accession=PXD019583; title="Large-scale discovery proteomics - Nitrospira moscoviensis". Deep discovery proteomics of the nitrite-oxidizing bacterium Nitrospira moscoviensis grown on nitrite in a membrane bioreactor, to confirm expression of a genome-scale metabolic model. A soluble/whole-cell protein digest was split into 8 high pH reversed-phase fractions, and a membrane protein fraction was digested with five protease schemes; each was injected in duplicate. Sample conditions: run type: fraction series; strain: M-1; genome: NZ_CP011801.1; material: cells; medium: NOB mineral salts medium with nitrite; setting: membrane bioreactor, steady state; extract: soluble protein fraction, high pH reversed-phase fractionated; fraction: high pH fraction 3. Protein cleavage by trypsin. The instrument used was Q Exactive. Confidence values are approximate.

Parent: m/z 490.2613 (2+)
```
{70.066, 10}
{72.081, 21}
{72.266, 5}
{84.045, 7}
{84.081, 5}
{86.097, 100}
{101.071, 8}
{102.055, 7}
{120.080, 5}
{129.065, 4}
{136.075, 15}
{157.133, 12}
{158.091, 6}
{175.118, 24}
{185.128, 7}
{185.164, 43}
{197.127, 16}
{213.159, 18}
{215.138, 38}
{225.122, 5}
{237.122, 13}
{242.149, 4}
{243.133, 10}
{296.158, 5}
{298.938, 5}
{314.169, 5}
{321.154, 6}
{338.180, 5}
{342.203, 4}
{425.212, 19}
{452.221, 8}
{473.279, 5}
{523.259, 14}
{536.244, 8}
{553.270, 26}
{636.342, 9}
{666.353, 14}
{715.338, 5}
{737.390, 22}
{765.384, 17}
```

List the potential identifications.
ELALQSYR
Certainty: 99%

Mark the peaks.
175.118: y1
338.180: y2
425.212: y3
553.270: y4
666.353: y5
737.390: y6
243.133: b2
314.169: b3
158.091: y1-NH3
321.154: y2-NH3
536.244: y4-NH3
225.122: b2-H2O
296.158: b3-H2O
102.055: a1
215.138: a2
157.133: internal-LA-CO
185.128: internal-LA
242.149: internal-LQ
84.045: imm E-H2O
86.097: imm L/I
101.071: imm Q
136.075: imm Y
Apparently also in the isolation window: LVEIAGGYR, 2+, precursor 489.27. Ions: b2 213.159, b3 342.203, y4 452.221, y5 523.259, y6 636.342, y7 765.384